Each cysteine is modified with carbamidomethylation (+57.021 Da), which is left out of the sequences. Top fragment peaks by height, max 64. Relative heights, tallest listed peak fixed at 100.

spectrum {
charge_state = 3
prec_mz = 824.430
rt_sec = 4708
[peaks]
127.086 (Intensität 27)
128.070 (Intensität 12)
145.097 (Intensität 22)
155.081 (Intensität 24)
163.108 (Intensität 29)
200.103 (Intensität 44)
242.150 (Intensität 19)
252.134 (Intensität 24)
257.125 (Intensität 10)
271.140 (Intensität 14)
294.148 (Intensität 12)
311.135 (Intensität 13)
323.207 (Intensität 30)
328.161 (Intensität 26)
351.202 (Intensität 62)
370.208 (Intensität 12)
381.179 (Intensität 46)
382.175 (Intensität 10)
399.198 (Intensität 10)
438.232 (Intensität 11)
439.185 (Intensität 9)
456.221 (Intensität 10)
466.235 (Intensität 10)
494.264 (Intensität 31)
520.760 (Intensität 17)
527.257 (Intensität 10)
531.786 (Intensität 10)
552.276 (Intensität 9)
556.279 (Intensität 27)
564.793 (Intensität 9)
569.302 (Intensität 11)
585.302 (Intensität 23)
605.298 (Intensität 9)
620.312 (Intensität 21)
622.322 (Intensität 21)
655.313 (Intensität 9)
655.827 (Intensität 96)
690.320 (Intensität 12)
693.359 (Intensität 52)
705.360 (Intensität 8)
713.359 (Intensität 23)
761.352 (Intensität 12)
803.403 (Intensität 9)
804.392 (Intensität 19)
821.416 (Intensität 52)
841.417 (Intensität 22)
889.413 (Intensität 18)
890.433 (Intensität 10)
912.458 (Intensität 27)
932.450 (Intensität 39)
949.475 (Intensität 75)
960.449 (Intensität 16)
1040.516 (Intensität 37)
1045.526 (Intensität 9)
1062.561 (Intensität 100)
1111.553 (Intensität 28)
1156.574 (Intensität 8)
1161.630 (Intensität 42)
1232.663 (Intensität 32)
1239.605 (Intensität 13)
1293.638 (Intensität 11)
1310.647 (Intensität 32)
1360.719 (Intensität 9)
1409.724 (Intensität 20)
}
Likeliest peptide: GPPVSFQQAQAQAVLQQAQLSM(+15.99)K
Confidence: 98%
Monoisotopic mass: 2470.2638 Da; Bond coverage: 20 of 22; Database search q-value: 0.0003; Residues the ladder does not order: G1-P2, M22-K23
Identified fragments: 127.086 a2, 155.081 b2, 200.103 QA internal, 242.150 LQ internal, 252.134 b3, 257.125 QQ internal, 271.140 AQA internal, 294.148 y2, 323.207 a4, 328.161 QQA internal, 351.202 b4, 370.208 LQQ internal, 381.179 y3, 399.198 QAQA internal, 438.232 b5, 456.221 QQAQ internal, 466.235 y8-H2O++, 494.264 y4, 531.786 y9++, 585.302 b6, 605.298 y5-NH3, 622.322 y5, 693.359 y6, 713.359 b7, 803.403 y7-H2O, 804.392 y7-NH3, 821.416 y7, 841.417 b8, 912.458 b9, 932.450 y8-NH3, 949.475 y8, 1040.516 b10, 1045.526 y9-NH3, 1062.561 y9, 1111.553 b11, 1161.630 y10, 1232.663 y11, 1239.605 b12, 1310.647 b13, 1360.719 y12, 1409.724 b14

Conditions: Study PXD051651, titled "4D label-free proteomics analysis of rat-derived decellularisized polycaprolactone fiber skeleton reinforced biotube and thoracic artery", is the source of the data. Source species: Rattus norvegicus. Decellularized scaffolds trypsin-digested; peptides separated on EASY-nLC 1000 nano-UHPLC, NSI ionization, analysed label-free (4D) on Orbitrap Exploris 480. Conditions of this sample: material: decellularized polycaprolactone fiber reinforced biotube. Proteolytic enzyme: trypsin. Fragmented by HCD.